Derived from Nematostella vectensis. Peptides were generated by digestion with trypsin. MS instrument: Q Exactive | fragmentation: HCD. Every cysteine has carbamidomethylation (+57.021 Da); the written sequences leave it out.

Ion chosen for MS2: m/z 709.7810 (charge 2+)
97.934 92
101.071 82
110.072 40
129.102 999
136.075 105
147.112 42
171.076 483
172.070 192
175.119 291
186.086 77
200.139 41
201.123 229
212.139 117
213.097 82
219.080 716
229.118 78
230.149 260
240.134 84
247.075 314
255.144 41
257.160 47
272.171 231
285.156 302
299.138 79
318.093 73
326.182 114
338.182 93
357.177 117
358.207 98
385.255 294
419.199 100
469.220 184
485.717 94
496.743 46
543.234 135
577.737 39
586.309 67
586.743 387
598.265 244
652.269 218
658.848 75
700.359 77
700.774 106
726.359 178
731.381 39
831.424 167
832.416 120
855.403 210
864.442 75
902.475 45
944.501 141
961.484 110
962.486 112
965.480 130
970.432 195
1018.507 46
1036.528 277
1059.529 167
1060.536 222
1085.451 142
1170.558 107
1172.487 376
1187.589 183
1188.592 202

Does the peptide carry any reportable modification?
No, none.

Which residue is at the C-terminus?
That is arginine (R).

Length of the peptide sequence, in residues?
Peptide length = 11 residues.

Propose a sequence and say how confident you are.
DMSDDEKEMYR
How sure: near certain

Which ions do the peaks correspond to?
imm Y 136.075
y1 175.119
a2 219.080
b2 247.075
int(SDD) 318.093
y2 338.182
y6-H2O(2+) 419.199
y3 469.220
y7(2+) 485.717
y8(2+) 543.234
y9-H2O(2+) 577.737
y9(2+) 586.743
y4 598.265
y10(2+) 652.269
p-H2O(2+) 700.774
y5 726.359
y6 855.403
y7 970.432
y8 1085.451
y9 1172.487
Further peaks fit a co-eluting peptide: TKQDLTTEDIPR, charge 2, m/z 708.87; its peaks: b2 230.149, y2 272.171, b3 358.207, y3 385.255, y7 831.424, y8 944.501, y9 1059.529, y10 1187.589